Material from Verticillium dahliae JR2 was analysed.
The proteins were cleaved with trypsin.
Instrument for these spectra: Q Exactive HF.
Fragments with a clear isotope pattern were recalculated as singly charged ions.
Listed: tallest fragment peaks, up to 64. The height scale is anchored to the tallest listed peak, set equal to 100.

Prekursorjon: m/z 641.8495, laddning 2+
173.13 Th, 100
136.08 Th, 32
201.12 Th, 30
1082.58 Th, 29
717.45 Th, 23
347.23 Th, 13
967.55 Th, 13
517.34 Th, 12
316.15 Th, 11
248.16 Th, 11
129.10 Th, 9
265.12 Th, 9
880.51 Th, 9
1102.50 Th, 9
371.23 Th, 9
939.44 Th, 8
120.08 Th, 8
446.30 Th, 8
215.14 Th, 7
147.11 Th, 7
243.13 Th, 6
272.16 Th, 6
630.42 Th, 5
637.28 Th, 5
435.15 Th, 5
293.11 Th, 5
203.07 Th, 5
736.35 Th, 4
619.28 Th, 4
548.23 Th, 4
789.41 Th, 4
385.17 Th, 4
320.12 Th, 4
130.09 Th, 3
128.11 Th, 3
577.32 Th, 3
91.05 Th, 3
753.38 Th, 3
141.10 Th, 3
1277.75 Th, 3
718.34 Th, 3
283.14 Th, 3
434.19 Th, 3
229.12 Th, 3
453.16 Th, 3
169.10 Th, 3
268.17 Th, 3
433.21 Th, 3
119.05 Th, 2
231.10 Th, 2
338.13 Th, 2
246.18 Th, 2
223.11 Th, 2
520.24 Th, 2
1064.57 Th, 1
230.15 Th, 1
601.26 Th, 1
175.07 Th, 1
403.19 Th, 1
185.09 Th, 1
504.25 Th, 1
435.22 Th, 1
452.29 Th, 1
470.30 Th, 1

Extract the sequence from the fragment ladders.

Precursor record: m/z 641.8495 | charge 2+ | neutral mass 1281.684 Da.

y ladder (C-terminus first), start = water + proton (19.018):
y1 147.11: +128.09 = K
y2 248.16: +101.05 = T
y3 347.23: +99.07 = V
y4 446.30: +99.07 = V
y5 517.34: +71.04 = A
y6 630.42: +113.08 = L/I
y7 717.45: +87.03 = S
y8 880.51: +163.06 = Y
y9 967.55: +87.04 = S
y10 1082.58: +115.03 = D
Subtract the last y ion from the whole peptide (MH+): 200.11 = a gap that may be L/I + S, or T + V (this step gives no order)

Reading the b ions from the N-terminus, with a proton (1.007) as the start:
b2 201.12: +200.11 = a gap that may be L/I + S, or T + V (this step gives no order)
b3 316.15: +115.03 = D
b4 403.19: +87.04 = S

Reading, N- to C-terminus: <gap 200.11>DSYSLAVVTK (unresolved stretches are given as masses). Any L could be I.

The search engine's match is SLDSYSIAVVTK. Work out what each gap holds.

SL accounts for the 200.11 gap (calc. 200.116).
Total: 1281.682 Da calculated, 1281.684 Da from the precursor.

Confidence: confident, 99%
Ion assignments: 129.10 y1-H2O, 130.09 y1-NH3, 136.08 Y immonium, 147.11 y1, 173.13 a2, 175.07 internal DS-CO, 201.12 b2, 203.07 internal DS, 229.12 internal LD, 230.15 y2-H2O, 248.16 y2, 272.16 internal SIA, 316.15 b3, 320.12 internal SYS-H2O, 338.13 internal SYS, 347.23 y3, 371.23 internal SIAV, 385.17 b4-H2O, 403.19 b4, 446.30 y4, 453.16 internal DSYS, 517.34 y5, 548.23 b5-H2O, 630.42 y6, 717.45 y7, 880.51 y8, 967.55 y9, 1064.57 y10-H2O, 1082.58 y10